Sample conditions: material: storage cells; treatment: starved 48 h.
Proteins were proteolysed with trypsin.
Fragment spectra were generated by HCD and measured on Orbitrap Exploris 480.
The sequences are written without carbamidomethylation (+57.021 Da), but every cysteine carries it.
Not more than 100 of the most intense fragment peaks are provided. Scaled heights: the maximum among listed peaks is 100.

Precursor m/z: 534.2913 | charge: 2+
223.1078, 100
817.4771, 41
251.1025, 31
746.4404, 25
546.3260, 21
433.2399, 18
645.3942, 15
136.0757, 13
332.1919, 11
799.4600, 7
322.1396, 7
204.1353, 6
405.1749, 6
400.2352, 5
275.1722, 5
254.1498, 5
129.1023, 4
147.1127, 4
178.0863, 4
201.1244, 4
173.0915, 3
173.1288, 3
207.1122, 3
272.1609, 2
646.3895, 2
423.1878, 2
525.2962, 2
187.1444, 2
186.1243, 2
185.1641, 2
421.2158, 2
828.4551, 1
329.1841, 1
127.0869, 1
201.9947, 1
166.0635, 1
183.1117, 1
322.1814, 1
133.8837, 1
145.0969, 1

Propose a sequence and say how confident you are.
* SYATVITGAGK [99%]

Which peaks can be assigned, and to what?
{"a2": 223.1078, "y9": 817.4771, "b2": 251.1025, "y8": 746.4404, "y6": 546.3260, "y5": 433.2399, "y7": 645.3942, "immonium Y": 136.0757, "y4": 332.1919, "y9-H2O": 799.4600, "b3": 322.1396, "y2": 204.1353, "b4-H2O": 405.1749, "y9-H2O++": 400.2352, "y3": 275.1722, "internal ATV-H2O": 254.1498, "y1-H2O": 129.1023, "y1": 147.1127, "internal TV": 201.1244, "internal AT": 173.0915, "internal TV-CO": 173.1288, "internal ATV": 272.1609, "b4": 423.1878, "y2-H2O": 186.1243, "internal TV-H2O": 183.1117, "internal AT-CO": 145.0969}

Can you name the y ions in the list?
y1, y2, y3, y4, y5, y6, y7, y8 and y9.

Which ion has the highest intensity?
It is a2 at m/z 223.1078: the first 2 residues (SY), charge 1+, minus CO.